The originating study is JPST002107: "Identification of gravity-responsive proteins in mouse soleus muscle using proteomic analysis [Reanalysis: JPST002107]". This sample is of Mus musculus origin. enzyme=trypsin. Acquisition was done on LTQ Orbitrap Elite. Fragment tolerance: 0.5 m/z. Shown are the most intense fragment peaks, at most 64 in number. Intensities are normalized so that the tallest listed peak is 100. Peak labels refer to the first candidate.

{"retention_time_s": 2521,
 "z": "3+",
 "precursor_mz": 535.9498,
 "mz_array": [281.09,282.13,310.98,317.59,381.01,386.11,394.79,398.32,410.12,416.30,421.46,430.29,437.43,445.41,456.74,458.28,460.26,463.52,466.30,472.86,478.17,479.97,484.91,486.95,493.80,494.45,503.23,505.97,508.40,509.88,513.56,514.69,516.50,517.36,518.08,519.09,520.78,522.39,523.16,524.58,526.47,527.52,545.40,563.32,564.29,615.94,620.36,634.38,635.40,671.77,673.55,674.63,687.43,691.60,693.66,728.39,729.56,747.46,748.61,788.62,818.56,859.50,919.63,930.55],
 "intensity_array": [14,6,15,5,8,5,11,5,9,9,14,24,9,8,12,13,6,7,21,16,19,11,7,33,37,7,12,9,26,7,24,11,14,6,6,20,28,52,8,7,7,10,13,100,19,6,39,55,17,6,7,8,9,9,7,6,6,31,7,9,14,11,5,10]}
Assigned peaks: 466.30 [y4], 563.32 [y5], 634.38 [y6], 747.46 [y7], 818.56 [y8], 410.12 [y8²⁺], 919.63 [y9], 460.26 [y9²⁺], 445.41 [b3], 687.43 [b5], 394.79 [b6²⁺], 859.50 [b7], 430.29 [b7²⁺], 486.95 [b8²⁺], 522.39 [b9²⁺], 421.46 [b7-H2O²⁺], 513.56 [b9-H2O²⁺], 564.29 [y5 isotope], 635.40 [y6 isotope], 748.61 [y7 isotope]
Possible peptides:
* MQK[Carbamidomethyl]EITALAPSTMK	40%
* MQKE[Carbamidomethyl]ITALAPSTMK	15%
* M[Carbamidomethyl]QKEITALAPSTMK	10%
* [Carbamidomethyl]-MQKEITALAPSTMK	5%
Same sequence; the site is what is uncertain.